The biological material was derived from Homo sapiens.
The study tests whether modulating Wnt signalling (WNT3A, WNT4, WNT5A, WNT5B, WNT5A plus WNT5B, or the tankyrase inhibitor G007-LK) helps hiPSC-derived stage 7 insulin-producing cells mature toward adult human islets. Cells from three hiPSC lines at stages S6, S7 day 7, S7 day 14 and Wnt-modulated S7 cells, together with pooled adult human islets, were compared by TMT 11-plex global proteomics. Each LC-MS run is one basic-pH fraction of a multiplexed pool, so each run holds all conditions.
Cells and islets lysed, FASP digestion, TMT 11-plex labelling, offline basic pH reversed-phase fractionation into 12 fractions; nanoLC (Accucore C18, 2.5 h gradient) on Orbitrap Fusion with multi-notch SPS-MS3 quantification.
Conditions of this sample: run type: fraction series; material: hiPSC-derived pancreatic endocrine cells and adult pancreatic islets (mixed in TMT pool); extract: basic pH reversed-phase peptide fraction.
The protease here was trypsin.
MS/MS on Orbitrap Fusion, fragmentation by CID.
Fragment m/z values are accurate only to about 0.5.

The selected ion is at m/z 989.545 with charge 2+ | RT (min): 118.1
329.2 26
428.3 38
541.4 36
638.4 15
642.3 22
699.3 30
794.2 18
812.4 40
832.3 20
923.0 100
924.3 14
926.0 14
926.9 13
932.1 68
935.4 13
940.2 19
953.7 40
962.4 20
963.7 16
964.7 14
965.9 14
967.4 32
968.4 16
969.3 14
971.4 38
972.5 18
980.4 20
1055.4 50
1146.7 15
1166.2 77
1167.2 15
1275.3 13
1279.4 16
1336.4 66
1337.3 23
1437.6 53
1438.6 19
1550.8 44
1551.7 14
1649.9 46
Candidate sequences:
* (+229.16)-VVLTGIGADEQLAGYSR	secure
Elemental formula: C84[13C]4H145N22[15N]O28
Calculated mass: 1977.0734 Da
Intensity explained: 65%
Cleavages seen: 9 of 16
From protein: Asparagine synthetase domain-containing protein 1 (ASNSD1, Q9NWL6)
Protein's organism: Homo sapiens
Order taken from the database: G7-A8, Q11-R17
Interpreted peaks: 329.2 is b1; 428.3 is b2; 541.4 is b3; 642.3 is b4; 699.3 is b5; 794.2 is y7; 812.4 is b6; 923.0 is y8; 940.2 is b8; 980.4 is parent-H2O++; 1055.4 is b9; 1166.2 is y11; 1167.2 is y11 iso1; 1279.4 is y12; 1336.4 is y13; 1337.3 is y13 iso1; 1437.6 is y14; 1438.6 is y14 iso1; 1550.8 is y15; 1551.7 is y15 iso1; 1649.9 is y16